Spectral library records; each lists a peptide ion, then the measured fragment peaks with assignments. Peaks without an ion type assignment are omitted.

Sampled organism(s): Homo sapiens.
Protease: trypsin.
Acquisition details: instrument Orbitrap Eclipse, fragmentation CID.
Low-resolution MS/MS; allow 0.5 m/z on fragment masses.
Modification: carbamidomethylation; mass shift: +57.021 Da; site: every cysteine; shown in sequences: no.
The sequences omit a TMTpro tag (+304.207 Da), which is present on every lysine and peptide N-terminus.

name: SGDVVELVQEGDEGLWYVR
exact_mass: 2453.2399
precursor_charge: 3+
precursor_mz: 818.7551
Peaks
437.2 48 y3
438.2 11 y3+i
446.3 7 b6(2+)
552.4 30 b8(2+)
616.3 9 b9(2+)
623.4 50 y4
624.3 20 y4+i
681.0 32 b10(2+)
709.5 8 b11(2+)
736.5 7 y5
762.4 8 b5
793.4 25 y6
794.4 10 y6+i
860.0 45 b14(2+)
891.4 14 b6
892.4 7 b6+i
916.6 96 b15(2+)
1004.5 15 b7
1005.5 8 b7+i
1009.7 100 b16(2+)
1091.2 43 b17(2+)
1094.4 19 y9
1095.4 13 y9+i
1103.5 38 b8
1104.5 19 b8+i
1140.8 42 b18(2+)
1223.5 8 y10
1231.6 7 b9
END
Chance of being right: 99%

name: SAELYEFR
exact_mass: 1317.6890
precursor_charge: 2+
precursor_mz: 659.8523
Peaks
305.2 14 y2-NH3
322.2 73 y2
592.3 42 b3
651.2 16 parent-H2O(2+)
705.4 26 b4
727.4 26 y5
868.5 16 b5
997.5 100 b6
998.5 74 b6+i
END
Chance of being right: 95%

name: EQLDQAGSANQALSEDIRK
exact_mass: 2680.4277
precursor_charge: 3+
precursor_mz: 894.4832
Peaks
360.6 45 y3(2+)
451.3 23 y1
675.3 20 b3
720.5 30 y3
739.4 18 y10(2+)
759.5 19 b12(2+)
790.5 95 b4
791.5 19 b4+i
846.9 29 y13(2+)
882.5 21 y14(2+)
918.5 19 b5
937.9 49 y15-H2O(2+) or y15-NH3(2+)
946.6 100 y15(2+)
989.6 24 b6
1004.1 28 y16(2+)
1046.7 19 b7
1051.6 23 y6
1060.7 20 y17(2+)
1115.9 34 y18-H2O(2+) or b18(2+)
1124.6 18 y18(2+)
1961.9 30 b16
END
Chance of being right: 99%

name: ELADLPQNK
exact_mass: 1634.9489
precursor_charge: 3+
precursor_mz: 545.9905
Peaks
226.1 4 y1(2+)
395.9 100 y4(2+)
423.8 7 b5(2+)
433.3 3 y1-H2O
451.4 12 y1
472.4 4 b6(2+)
529.4 12 b2-H2O
565.3 11 y2
566.3 4 y2+i
593.5 11 b8(2+)
693.4 4 y3
733.4 10 b4
734.4 6 b4+i
790.4 5 y4
846.4 63 b5
847.4 24 b5+i
END
Chance of being right: 99%